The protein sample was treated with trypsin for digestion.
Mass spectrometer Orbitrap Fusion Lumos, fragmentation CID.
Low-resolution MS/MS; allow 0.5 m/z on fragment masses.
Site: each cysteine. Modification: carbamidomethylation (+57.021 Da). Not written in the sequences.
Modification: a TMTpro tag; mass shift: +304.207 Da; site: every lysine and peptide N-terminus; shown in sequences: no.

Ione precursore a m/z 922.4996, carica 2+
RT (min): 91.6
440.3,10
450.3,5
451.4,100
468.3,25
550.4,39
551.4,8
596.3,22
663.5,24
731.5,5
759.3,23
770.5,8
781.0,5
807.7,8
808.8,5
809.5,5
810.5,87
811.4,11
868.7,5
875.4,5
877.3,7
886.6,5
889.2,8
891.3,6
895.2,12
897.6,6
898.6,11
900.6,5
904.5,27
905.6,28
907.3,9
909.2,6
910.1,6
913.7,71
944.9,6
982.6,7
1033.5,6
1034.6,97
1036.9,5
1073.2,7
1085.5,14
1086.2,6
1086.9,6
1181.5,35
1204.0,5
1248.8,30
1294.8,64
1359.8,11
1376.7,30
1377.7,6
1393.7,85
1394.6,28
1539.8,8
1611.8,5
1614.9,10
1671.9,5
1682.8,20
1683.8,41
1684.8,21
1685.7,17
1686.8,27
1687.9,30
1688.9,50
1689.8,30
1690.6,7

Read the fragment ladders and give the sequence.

The neutral mass is 1842.985 Da for the 2+ precursor at m/z 922.4996.

Start at 19.018 (water plus a proton) and follow the y series from the C-terminus:
y1 451.4: +432.4 = K(+304.21)
y2 550.4: +99.0 = V
y3 663.5: +113.1 = L/I
y4 810.5: +147.0 = F
y6 1085.5: +275.0 = a gap (could be C(+57.02) + D, or F + Q, or M(+15.99) + Q, in either order)
y7 1248.8: +163.3 = Y
y8 1376.7: +127.9 = Q
End of the y ladder to MH+: 467.3 = Y with the terminal +304.21

Reading the b ions from the N-terminus, with a proton (1.007) as the start:
b1 468.3: +467.3 = Y with the terminal +304.21
b2 596.3: +128.0 = Q
b3 759.3: +163.0 = Y
b5 1034.6: +275.3 = a gap (could be C(+57.02) + D, or F + Q, or M(+15.99) + Q, in either order)
b6 1181.5: +146.9 = F
b7 1294.8: +113.3 = L/I
b8 1393.7: +98.9 = V
(MH+ - H2O) less the final b ion: 432.3 = K(+304.21)

Together the steps give YQY[gap 275.3]FLVK, with each open stretch written as its mass. L is written for L/I.

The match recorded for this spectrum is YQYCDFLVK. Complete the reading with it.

C[Carbamidomethyl]D accounts for the 275.3 gap (calc. 275.058).
Peptide mass: 1842.984 Da (calculated).

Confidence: 99%
Explained peaks: a1 (440.3) | y1 (451.4) | b1 (468.3) | y2 (550.4) | y2 isotope (551.4) | b2 (596.3) | y3 (663.5) | a3 (731.5) | b3 (759.3) | y4 (810.5) | y4 isotope (811.4) | precursor-H2O++ (913.7) | b5 (1034.6) | y6 (1085.5) | b6 (1181.5) | y7 (1248.8) | b7 (1294.8) | y8-NH3 (1359.8) | y8 (1376.7) | y8 isotope (1377.7) | b8 (1393.7) | b8 isotope (1394.6)